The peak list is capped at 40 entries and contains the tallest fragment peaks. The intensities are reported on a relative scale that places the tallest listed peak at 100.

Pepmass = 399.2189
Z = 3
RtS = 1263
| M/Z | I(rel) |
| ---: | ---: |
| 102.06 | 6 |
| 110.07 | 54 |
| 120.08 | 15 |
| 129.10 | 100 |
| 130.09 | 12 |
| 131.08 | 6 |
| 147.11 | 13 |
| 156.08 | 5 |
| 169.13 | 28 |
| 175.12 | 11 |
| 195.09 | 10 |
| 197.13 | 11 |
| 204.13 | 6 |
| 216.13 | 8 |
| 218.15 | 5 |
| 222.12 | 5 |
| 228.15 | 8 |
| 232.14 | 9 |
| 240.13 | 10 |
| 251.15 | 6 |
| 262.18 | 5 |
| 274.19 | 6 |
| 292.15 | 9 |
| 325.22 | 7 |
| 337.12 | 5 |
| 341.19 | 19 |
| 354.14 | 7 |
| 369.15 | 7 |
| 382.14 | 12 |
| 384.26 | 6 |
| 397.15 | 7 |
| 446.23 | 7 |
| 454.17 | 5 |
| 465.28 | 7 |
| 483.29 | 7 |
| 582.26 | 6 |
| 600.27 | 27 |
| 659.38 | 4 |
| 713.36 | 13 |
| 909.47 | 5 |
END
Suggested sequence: ASKPVLGSDHGK (prob. 99%)
Mods: none
Theoretical neutral mass: 1194.6357 Da
Share of listed intensity explained: 59%
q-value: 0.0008
Peak annotations: 110.07 (immonium H) | 129.10 (y_1-H2O+) | 130.09 (y_1-NH3+) | 131.08 (a_2+) | 147.11 (y_1+) | 204.13 (y_2+) | 325.22 (int KPV) | 341.19 (y_3+) | 397.15 (int GSDH) | 446.23 (y_9-H2O++) | 465.28 (b_5-H2O+) | 483.29 (b_5+) | 582.26 (y_6-H2O+) | 600.27 (y_6+) | 713.36 (y_7+) | 909.47 (y_9+)

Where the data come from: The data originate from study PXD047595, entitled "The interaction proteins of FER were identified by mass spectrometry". The biological material was derived from Arabidopsis thaliana. Recorded for this sample: genotype: FER-GFP transgenic; treatment: FER-GFP pull-down. Proteins were proteolysed with trypsin. Instrument used: Q Exactive Plus. Fragmentation used: HCD.